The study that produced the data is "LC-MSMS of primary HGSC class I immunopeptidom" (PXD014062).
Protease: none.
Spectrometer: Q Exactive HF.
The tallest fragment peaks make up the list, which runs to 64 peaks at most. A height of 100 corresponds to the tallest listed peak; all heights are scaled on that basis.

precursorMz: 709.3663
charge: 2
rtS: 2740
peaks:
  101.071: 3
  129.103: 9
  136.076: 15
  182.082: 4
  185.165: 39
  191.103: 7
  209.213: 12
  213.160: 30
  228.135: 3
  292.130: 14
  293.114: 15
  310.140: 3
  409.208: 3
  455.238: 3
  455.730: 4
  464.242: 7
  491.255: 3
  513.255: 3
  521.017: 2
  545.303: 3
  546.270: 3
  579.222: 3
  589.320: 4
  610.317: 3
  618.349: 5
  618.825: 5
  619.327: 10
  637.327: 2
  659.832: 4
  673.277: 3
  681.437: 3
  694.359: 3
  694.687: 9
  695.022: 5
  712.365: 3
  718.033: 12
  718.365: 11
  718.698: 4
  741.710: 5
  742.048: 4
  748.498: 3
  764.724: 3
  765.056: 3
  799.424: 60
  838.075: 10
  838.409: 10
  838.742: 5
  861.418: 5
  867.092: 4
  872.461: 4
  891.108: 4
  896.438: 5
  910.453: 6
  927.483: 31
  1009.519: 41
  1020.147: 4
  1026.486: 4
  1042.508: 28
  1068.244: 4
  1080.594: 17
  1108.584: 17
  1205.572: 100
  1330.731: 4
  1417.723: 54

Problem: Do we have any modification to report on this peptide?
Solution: No, none.

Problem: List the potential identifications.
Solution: VLYDQPRHVQY
Match probability: 99%
Other contenders: n/a

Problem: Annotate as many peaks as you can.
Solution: 1205.572 (y9); 799.424 (y6); 1417.723 (parent); 1009.519 (b8); 185.165 (a2); 927.483 (y7); 213.160 (b2); 1042.508 (y8); 1108.584 (b9); 1080.594 (a9); 136.076 (immonium Y); 293.114 (y2-NH3); 292.130 (y2-H2O); 464.242 (y7²⁺); 910.453 (y7-NH3); 618.349 (int PRHVQ); 618.825 (b10²⁺); 182.082 (y1); 872.461 (b7); 659.832 (y10²⁺); 455.730 (y7-NH3²⁺); 610.317 (b10-NH3²⁺); 228.135 (int VQ); 310.140 (y2); 101.071 (immonium Q); 491.255 (b4); 409.208 (y3); 546.270 (y4)